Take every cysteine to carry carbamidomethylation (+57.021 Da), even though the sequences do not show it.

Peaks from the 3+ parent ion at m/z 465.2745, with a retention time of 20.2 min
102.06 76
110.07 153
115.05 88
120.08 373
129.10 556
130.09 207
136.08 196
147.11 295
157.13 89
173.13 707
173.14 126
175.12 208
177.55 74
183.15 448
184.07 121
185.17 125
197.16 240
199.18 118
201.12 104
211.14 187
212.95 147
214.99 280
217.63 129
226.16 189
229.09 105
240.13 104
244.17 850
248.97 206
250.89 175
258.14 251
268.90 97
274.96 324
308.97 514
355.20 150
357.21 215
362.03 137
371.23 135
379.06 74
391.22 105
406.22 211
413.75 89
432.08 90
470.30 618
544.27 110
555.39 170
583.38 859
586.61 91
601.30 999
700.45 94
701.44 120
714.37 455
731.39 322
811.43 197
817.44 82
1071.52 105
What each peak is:
- 147.11: y_1
- 244.17: y_2
- 544.27: y_5
- 601.30: y_6
- 714.37: y_7
- 811.43: y_8
- 406.22: y_8²⁺
- 258.14: b_2
- 357.21: b_3
- 470.30: b_4
- 583.38: b_5
- 129.10: y_1-H2O
- 130.09: y_1-NH3
- 226.16: y_2-H2O
- 355.20: y_3-H2O
- 240.13: b_2-H2O
- 555.39: a_5
- 115.05: internal GG
- 183.15: internal IP-CO
- 211.14: internal IP
- 229.09: internal GGN
- 102.06: imm. E
Candidate: KEVIIPLGGNEPK, 0.99
Modifications: none; Molecular formula: C63H108N16O19; Monoisotopic mass: 1392.7977 Da; Mass error: +2.9 ppm; Protein match: Ribosomal protein L21e (H312_00787, A0A059F3R4); Species: Anncaliia algerae; Precursor neutral mass: 1392.802 Da; Order taken from the database: K1-E2, G9-E11

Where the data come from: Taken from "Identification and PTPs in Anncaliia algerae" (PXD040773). Material from Anncaliia algerae was analysed. Digestion of the proteins employed trypsin. The peptide ions were fragmented by HCD; the mass spectrometer was Q Exactive HF.